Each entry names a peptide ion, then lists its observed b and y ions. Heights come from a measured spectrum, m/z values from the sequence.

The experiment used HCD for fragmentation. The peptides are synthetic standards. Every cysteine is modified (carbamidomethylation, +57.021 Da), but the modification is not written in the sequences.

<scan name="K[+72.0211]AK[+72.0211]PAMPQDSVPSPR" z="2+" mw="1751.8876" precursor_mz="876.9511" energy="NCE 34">
<MZ>175.12 272.16 272.17 456.26 472.28 491.75 555.32 640.37 641.32 642.36 741.37 741.37 757.38 771.41 982.50 1113.54 1184.57 1281.63 1481.73 1481.74 1552.78</MZ>
<h>102 107 16 156 563 38 27 42 52 166 37 37 38 39 516 106 71 999 59 59 24</h>
<ion>"y1" "b2" "y2" "y4" "b3" "y9^2" "y5" "b5" "y12^2" "y6" "b13^2" "y13^2" "y7" "b6" "y9" "y10" "y11" "y12" "b13" "y13" "y14"</ion>
</scan>

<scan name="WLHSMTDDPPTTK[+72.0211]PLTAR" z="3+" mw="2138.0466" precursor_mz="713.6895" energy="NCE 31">
<MZ>175.12 246.16 279.17 300.17 347.20 378.68 379.23 436.19 437.23 460.29 493.71 524.26 528.81 542.23 557.34 577.33 590.76 655.30 756.35 757.46 791.86 808.40 851.92 858.50 871.38 959.55 986.40 1056.60 1083.46 1180.51 1281.56 1382.60</MZ>
<h>141 23 68 52 105 5 120 30 195 11 102 79 111 79 999 364 45 61 8 166 23 4 10 273 36 126 415 295 54 33 4 13</h>
<ion>"y1" "y2" "y5^2" "b2" "y3" "b6^2" "y6^2" "b7^2" "b3" "y4" "b8^2" "b4" "y9^2" "b9^2" "y5" "y10^2" "b10^2" "b5" "b6" "y6" "b13^2" "y14^2" "y15^2" "y7" "b7" "y8" "b8" "y9" "b9" "b10" "b11" "b12"</ion>
</scan>

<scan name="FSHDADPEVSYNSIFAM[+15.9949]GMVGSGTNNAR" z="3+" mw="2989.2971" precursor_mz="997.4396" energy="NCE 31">
<MZ>175.12 246.16 288.15 360.20 450.18 474.24 487.19 575.29 605.77 632.31 673.26 719.34 725.30 776.36 814.88 855.38 875.43 890.89 899.35 1006.47 1063.49 1085.45 1210.53 1281.57 1362.56 1378.61 1428.64 1562.68 1742.79 1992.89</MZ>
<h>999 94 123 75 50 162 98 25 38 602 522 128 639 807 201 69 879 31 54 357 252 135 285 342 31 92 315 254 22 37</h>
<ion>"y1" "y2" "y5^2" "y3" "b8^2" "y4" "b4" "y5" "y12^2" "y6" "b6" "y7" "b13^2" "y8" "y16^2" "b15^2" "y9" "b16^2" "b8" "y10" "y11" "b10" "y12" "y13" "b12" "y26^2" "y14" "b14" "y17" "y19"</ion>
</scan>

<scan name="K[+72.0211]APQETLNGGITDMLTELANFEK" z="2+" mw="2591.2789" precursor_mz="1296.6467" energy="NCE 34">
<MZ>147.11 272.16 537.27 608.30 721.39 951.48 1064.56 1411.68</MZ>
<h>346 454 949 624 819 456 560 999</h>
<ion>"y1" "b2" "y4" "y5" "y6" "y8" "y9" "y12"</ion>
</scan>

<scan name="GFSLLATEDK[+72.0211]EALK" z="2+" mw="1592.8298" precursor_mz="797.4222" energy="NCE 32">
<MZ>147.11 205.10 260.20 292.13 331.23 405.21 452.73 460.28 503.26 518.30 589.33 595.32 632.31 651.86 660.39 690.38 695.38 724.37 775.42 819.42 904.46 934.45 1005.51 1076.55 1189.63 1263.61 1302.72 1334.65 1389.75 1447.73</MZ>
<h>215 406 104 894 155 210 2 176 35 91 25 13 8 2 216 10 3 10 245 17 250 4 634 999 446 3 85 37 43 1</h>
<ion>"y1" "b2" "y2" "b3" "y3" "b4" "y7^2" "y4" "y8^2" "b5" "b6" "y10^2" "b11^2" "y11^2" "y5" "b7" "y12^2" "b13^2" "y6" "b8" "y7" "b9" "y8" "y9" "y10" "b11" "y11" "b12" "y12" "b13"</ion>
</scan>

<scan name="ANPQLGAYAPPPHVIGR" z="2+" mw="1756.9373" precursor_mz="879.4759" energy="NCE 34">
<MZ>175.12 186.09 232.14 283.14 345.22 411.20 436.76 444.29 524.28 581.30 581.35 652.34 674.38 678.40 775.46 786.94 815.40 872.51 886.44 943.55 1106.61 1177.65 1234.67 1314.66 1347.75 1413.73 1475.81 1572.86</MZ>
<h>53 46 37 26 47 55 33 26 37 27 8 51 6 54 121 35 64 999 28 320 327 126 594 5 256 7 33 15</h>
<ion>"y1" "b2" "y2" "b3" "y3" "b4" "y8^2" "y4" "b5" "b6" "y5" "b7" "y13^2" "y6" "y7" "y15^2" "b8" "y8" "b9" "y9" "y10" "y11" "y12" "b13" "y13" "b14" "y14" "y15"</ion>
</scan>